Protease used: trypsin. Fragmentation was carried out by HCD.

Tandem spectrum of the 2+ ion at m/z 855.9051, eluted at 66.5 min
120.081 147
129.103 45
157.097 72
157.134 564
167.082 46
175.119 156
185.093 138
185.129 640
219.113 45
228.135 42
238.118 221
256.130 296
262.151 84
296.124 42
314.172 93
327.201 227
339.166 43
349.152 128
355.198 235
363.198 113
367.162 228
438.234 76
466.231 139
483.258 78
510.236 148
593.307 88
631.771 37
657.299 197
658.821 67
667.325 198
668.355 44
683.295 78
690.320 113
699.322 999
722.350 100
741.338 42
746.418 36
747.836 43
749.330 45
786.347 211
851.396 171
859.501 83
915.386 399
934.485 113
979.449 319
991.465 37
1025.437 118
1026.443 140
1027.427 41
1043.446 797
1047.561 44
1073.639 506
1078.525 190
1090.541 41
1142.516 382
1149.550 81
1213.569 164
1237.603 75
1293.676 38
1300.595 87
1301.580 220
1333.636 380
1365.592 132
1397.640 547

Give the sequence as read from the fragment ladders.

Precursor m/z 855.9051 at 2+ works out to 1709.796 Da neutral mass.

Reading the y ions from the C-terminus, with water plus a proton (19.018) as the start:
y1 175.119: +156.101 = R
y2 262.151: +87.032 = S
y3 363.198: +101.047 = T
y4 510.236: +147.038 = M(+15.99)
y5 657.299: +147.063 = F
y6 786.347: +129.048 = E
y7 915.386: +129.039 = E
y8 1043.446: +128.060 = Q
y9 1142.516: +99.070 = V
y11 1300.595: +158.079 = possibly A + S, or G + T (order not shown)
y12 1397.640: +97.045 = P
Difference between MH+ and the last y ion: 313.16 = an unresolved gap

For the b series, read from the N-terminus and start from a proton (1.007):
b2 185.129: +184.122 = possibly A + L/I (order not shown)
b3 314.172: +129.043 = E
b? 668.355: +354.183 = an unresolved gap

The steps fix <gap 184.122>EP<gap 158.079>VQEEFM[Oxidation]TSR, where a mass stands for residues that they leave open.

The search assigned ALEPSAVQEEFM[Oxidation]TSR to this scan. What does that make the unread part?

Gap 184.122 -> AL (184.121)
Gap 158.079 -> SA (158.069)
Its calculated mass is 1709.793 Da, and the precursor gives 1709.796.

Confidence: confident, 99%
Assignments: 120.08: imm. F, 157.10: internal PS-CO, 157.13: a_2+, 167.08: internal PS-H2O, 175.12: y_1+, 185.09: internal PS, 185.13: b_2+, 228.14: internal VQ, 238.12: internal PSA-H2O, 256.13: internal PSA, 262.15: y_2+, 314.17: b_3+, 355.20: internal PSAV, 363.20: y_3+, 483.26: internal PSAVQ, 510.24: y_4+, 593.31: y_5-CH4SO+, 657.30: y_5+, 667.33: y_12-CH4SO++, 668.36: b_7+, 690.32: y_12-H2O++, 699.32: y_12++, 722.35: y_6-CH4SO+, 786.35: y_6+, 915.39: y_7+, 979.45: y_8-CH4SO+, 1025.44: y_8-H2O+, 1026.44: y_8-H2O+ 13C, 1043.45: y_8+, 1142.52: y_9+, 1149.55: y_10-CH4SO+, 1300.60: y_11+, 1333.64: y_12-CH4SO+, 1397.64: y_12+